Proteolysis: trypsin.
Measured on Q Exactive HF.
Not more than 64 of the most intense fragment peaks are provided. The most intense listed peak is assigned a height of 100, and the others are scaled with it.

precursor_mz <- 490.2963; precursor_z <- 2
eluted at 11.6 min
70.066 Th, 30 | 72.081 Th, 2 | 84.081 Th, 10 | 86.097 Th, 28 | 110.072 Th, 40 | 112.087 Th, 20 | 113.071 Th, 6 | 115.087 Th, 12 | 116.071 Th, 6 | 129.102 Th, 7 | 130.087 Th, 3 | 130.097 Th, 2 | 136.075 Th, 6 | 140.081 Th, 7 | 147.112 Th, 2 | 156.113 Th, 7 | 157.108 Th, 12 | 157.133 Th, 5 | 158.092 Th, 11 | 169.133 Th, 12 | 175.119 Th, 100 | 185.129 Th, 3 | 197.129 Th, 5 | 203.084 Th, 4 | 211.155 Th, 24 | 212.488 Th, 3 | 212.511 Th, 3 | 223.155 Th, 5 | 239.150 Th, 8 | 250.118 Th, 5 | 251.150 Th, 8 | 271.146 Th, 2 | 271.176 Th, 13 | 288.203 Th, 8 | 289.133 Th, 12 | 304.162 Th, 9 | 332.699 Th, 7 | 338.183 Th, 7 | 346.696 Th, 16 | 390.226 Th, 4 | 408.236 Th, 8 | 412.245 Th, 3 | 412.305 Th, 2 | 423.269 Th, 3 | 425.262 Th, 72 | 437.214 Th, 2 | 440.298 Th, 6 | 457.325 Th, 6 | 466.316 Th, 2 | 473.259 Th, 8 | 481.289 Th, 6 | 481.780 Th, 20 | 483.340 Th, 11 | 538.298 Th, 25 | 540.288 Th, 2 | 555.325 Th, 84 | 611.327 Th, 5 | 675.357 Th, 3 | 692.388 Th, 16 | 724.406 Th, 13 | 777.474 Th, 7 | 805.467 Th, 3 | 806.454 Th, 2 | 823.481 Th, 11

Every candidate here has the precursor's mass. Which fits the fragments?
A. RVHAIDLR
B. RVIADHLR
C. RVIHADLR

The peptide is RVIADHLR (B). In terms of matched b and y ions, the counts are 8 for A, 13 for B and 9 for C.

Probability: 90%
Identified fragments: 175.119 = y(1) +R; 288.203 = y(2) +L; 425.262 = y(3) +H; 540.288 = y(4) +D; 611.327 = y(5) +A; 724.406 = y(6) +I; 823.481 = y(7) +V; 412.245 = y(7)(2+); 440.298 = b(4); 555.325 = b(5) +D; 692.388 = b(6) +H; 346.696 = b(6)(2+); 805.467 = b(7) +L; 157.108 = y(1)-18; 158.092 = y(1)-17; 271.176 = y(2)-17; 408.236 = y(3)-17; 806.454 = y(7)-17; 239.150 = b(2)-17; 423.269 = b(4)-17; 538.298 = b(5)-17; 675.357 = b(6)-17; 338.183 = b(6)-17(2+); 412.305 = a(4); 777.474 = a(7); 481.289 = precursor-18(2+); 481.780 = precursor-17(2+); 157.133 = IA-28 internal; 185.129 = IA internal; 223.155 = HL-28 internal; 251.150 = HL internal; 437.214 = IADH internal; 72.081 = imm(V); 86.097 = imm(L/I); 110.072 = imm(H); 112.087 = imm(R-17)